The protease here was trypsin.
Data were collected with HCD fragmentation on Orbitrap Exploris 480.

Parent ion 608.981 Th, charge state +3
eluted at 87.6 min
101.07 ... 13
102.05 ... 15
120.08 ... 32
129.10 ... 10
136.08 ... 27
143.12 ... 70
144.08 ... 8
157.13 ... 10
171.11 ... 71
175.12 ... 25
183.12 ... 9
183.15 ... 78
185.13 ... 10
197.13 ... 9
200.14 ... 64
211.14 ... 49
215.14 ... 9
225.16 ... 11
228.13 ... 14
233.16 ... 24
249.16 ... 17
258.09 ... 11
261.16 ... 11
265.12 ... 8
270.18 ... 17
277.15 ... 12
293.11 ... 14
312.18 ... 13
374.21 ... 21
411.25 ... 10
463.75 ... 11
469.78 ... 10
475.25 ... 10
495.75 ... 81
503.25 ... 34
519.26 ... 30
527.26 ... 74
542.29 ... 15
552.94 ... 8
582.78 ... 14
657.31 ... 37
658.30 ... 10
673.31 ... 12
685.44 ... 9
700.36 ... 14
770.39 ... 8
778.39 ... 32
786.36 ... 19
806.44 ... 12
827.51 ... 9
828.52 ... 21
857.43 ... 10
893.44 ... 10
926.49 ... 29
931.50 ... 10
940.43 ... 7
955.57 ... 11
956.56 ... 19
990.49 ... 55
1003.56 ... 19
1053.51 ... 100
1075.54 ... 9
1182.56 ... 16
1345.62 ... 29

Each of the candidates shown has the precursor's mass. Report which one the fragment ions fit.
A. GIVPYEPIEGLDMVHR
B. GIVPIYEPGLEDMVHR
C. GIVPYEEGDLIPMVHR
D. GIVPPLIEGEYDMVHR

Answer: B

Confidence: 85%
Competing matches: GVIPIYEPGLEDMVHR, probability 10%
Annotated peaks (best match):
1053.51,y_9
183.15,int. PI-CO
527.26,y_9++
171.11,b_2
143.12,a_2
211.14,int. PI
657.31,y_5
503.25,int. PIYE
778.39,y_13++
519.26,y_13+++
1345.62,y_11
926.49,b_9
136.08,Imm-Y
175.12,y_1
374.21,int. PIY
786.36,y_6
249.16,int. IY-CO
270.18,b_3
1182.56,y_10
542.29,y_4
102.05,Imm-E
293.11,int. YE
582.78,y_10-H2O++
312.18,y_2
277.15,int. IY
673.31,y_11++
411.25,y_3
197.13,int. VP
265.12,int. YE-CO